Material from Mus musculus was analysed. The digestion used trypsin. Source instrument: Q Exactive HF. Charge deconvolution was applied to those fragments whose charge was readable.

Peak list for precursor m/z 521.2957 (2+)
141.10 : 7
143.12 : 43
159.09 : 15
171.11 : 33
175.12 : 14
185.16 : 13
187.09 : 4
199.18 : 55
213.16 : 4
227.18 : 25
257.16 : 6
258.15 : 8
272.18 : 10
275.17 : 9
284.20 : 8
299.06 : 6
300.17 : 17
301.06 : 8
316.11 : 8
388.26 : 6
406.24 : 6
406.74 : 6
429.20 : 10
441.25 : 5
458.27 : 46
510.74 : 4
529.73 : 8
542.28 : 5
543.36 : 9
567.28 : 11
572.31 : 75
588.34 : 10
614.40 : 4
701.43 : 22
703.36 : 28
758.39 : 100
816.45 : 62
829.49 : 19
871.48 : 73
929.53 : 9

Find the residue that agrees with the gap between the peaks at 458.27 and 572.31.
Delta = 114.04; match: asparagine (N) (residue mass 114.04).

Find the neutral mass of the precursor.
With 1.00728 as the proton mass, (m/z − 1.00728) × 2 = 1040.577 Da.

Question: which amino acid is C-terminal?
Arginine [R].

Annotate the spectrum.
758.39 [y6] | 572.31 [y5] | 871.48 [y7] | 458.27 [y4] | 143.12 [a2] | 171.11 [b2] | 300.17 [int. LW] | 159.09 [imm(W)] | 175.12 [y1] | 185.16 [int. VL-CO] | 272.18 [int. LW-CO] | 284.20 [b3] | 257.16 [y2-NH3] | 441.25 [y4-NH3] | 213.16 [int. VL]

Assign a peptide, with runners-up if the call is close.
1. AVLWNPSVR - 0.99

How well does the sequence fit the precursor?
Error +0.1 ppm vs. calculated m/z 521.2956.

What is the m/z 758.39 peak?
The signal at m/z 758.39 corresponds to y6, namely the last 6 residues (WNPSVR), charge 1+.